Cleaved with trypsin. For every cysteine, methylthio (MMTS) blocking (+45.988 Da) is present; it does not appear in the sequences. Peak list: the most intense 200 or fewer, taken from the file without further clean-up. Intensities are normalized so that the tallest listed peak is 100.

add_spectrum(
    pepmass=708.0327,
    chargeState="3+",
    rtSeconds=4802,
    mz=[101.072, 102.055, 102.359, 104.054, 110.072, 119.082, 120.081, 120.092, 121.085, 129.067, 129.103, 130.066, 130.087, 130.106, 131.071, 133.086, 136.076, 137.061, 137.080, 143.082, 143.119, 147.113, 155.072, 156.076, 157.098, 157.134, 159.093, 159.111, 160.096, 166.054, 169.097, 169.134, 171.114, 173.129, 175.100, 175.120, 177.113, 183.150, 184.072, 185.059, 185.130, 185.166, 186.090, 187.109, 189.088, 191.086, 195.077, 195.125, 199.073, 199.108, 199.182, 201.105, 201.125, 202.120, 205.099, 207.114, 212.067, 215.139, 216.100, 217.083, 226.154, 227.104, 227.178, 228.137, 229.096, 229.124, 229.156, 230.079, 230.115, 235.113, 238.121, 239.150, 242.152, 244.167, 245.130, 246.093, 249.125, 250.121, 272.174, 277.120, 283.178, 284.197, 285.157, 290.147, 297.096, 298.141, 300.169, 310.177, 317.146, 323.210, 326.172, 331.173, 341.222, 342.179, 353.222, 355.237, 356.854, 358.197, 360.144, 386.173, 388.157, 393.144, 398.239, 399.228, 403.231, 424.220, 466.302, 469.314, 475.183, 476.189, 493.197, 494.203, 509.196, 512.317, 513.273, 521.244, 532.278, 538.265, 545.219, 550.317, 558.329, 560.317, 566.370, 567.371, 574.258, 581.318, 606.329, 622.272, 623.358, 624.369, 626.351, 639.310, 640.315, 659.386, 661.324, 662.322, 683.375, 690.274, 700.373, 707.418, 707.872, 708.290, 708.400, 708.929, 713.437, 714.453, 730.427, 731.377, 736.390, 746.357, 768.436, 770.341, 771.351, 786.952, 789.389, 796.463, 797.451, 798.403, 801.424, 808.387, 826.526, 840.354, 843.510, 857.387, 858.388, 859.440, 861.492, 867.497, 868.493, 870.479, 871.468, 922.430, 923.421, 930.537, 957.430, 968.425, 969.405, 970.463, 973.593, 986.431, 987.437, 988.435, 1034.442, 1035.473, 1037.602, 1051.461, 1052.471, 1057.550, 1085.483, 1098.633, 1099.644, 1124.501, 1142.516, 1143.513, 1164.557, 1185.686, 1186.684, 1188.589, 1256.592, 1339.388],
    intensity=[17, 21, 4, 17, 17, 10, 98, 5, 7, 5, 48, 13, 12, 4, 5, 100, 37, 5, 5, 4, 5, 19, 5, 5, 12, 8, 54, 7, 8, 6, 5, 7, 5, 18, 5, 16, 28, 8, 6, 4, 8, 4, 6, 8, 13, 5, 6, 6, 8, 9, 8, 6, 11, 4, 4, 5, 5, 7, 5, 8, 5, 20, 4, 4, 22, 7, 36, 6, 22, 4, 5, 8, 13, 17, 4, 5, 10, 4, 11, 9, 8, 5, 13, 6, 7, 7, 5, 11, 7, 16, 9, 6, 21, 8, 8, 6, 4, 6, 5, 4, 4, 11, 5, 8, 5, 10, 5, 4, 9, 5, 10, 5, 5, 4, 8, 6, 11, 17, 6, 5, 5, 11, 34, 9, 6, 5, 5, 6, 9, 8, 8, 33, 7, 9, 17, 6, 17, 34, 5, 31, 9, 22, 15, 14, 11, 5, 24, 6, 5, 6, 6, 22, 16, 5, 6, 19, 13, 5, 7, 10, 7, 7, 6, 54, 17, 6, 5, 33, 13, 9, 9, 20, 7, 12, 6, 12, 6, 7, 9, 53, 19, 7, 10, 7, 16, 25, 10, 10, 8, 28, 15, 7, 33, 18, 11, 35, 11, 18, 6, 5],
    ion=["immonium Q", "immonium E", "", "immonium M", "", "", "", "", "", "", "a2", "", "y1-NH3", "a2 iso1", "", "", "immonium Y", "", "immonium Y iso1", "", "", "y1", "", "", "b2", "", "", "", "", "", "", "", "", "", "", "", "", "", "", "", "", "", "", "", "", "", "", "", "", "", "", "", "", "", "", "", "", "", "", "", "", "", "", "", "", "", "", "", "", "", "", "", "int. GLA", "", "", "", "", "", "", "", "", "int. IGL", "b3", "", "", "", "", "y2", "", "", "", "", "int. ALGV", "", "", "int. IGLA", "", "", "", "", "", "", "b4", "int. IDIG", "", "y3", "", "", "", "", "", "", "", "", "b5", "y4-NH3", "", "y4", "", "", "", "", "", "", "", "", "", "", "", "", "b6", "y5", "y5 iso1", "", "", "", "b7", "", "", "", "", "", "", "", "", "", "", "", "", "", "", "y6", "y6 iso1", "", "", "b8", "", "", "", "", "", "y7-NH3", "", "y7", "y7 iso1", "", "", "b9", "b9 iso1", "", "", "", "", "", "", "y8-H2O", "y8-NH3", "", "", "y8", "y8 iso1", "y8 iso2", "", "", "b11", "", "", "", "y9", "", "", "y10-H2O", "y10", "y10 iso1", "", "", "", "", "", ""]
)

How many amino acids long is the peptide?
20 residues.

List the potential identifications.
VGQIDIGLALGVESMTNNYK - 99%

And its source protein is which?
3-ketoacyl-CoA thiolase, peroxisomal (POT1, P27796), residues 141 to 160.

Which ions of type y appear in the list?
y1, y2, y3, y4, y5, y6, y7, y8, y9 and y10.

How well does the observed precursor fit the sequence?
Theoretical m/z = 708.0331, thus error = -0.6 ppm.